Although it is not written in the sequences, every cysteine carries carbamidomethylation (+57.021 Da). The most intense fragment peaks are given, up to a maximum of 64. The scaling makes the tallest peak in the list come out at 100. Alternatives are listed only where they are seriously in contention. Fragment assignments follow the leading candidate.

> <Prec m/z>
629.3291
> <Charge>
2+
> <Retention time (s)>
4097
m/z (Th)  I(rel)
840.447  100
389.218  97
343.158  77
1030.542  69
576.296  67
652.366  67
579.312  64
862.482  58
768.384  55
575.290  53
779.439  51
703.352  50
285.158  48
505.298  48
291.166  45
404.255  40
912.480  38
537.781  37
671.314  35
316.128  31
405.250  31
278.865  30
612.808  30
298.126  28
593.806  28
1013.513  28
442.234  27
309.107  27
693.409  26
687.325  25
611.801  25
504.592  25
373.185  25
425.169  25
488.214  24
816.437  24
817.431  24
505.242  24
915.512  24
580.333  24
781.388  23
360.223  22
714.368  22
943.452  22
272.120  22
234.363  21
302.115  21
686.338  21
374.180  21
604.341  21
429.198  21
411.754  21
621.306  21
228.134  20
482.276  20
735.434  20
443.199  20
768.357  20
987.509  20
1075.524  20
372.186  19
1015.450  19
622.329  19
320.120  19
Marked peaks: 389.22 = y3; 575.29 = y4; 703.35 = y5; 816.44 = y6; 915.51 = y7; 1030.54 = y8; 228.13 = b2; 343.16 = b3; 442.23 = b4; 372.19 = y3-NH3; 686.34 = y5-NH3; 1013.51 = y8-NH3
Top candidate: NIDVLQWQNK [99%]
Mods: none
Share of listed intensity explained: 24%
Backbone bonds with an ion: 6 of 9
Precursor neutral mass: 1256.644 Da
Order not shown by the fragments: N1-I2, Q8-K10
Probably co-isolated: EAAFSTFTLGSK (2+), giving 291.17 = y3; 505.30 = y5; 652.37 = y6; 840.45 = y8; 987.51 = y9

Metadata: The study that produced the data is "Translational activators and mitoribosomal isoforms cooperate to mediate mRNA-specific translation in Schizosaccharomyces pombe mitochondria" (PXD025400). Origin (species): Schizosaccharomyces pombe 927. Sample details: material: mitochondria; extract: anti-cMyc immunoprecipitate. Enzyme used for proteolysis: trypsin. Source instrument: timsTOF Pro.